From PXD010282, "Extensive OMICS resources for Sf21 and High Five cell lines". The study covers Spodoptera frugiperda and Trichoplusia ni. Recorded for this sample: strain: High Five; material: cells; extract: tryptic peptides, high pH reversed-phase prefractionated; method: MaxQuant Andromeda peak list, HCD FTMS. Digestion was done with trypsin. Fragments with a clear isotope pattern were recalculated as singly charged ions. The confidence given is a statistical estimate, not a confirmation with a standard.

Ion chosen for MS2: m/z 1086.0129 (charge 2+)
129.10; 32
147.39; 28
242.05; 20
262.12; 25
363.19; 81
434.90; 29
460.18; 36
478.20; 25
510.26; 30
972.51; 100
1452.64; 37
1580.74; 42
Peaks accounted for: [(363.19, "y3"), (510.26, "y4"), (1452.64, "y12"), (1580.74, "y13"), (262.12, "b2"), (129.10, "y1-H2O"), (460.18, "b4-H2O")]
Peptide candidates: {"FNESIKNDDQEDLLFSEK": "highly likely, 90%"}
Precursor error: +2.1 ppm; Matched intensity: 58%; Bonds covered: 5 of 17; Species: Trichoplusia ni